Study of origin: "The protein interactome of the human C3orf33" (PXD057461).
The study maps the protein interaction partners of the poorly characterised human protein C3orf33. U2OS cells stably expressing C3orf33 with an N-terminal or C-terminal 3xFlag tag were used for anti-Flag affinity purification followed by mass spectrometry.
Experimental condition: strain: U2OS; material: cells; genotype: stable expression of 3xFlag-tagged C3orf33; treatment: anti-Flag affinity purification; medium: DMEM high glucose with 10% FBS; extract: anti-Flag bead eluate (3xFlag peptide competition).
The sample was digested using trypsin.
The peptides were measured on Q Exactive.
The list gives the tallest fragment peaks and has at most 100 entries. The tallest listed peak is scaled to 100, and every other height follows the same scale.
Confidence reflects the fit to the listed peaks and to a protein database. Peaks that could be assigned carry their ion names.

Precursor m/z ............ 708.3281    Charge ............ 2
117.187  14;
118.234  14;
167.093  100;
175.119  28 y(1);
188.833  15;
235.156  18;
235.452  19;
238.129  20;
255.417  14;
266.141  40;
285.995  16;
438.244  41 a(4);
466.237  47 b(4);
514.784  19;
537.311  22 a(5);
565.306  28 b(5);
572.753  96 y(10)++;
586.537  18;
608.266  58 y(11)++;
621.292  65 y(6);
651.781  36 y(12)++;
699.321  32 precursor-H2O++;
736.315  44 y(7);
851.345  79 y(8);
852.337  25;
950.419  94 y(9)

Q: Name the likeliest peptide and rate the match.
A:
  LSAH[Carbamidomethyl]VDDSGSQSR (confidence 90%)

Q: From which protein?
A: Focadhesin (FOCAD, Q5VW36), residues 1169 to 1181.

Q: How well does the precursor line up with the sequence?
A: The error is -1.4 ppm, given a calculated m/z of 708.3291.

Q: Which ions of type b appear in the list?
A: b4 and b5.

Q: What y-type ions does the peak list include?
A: y1, y6, y7, y8, y9, y10, y11 and y12.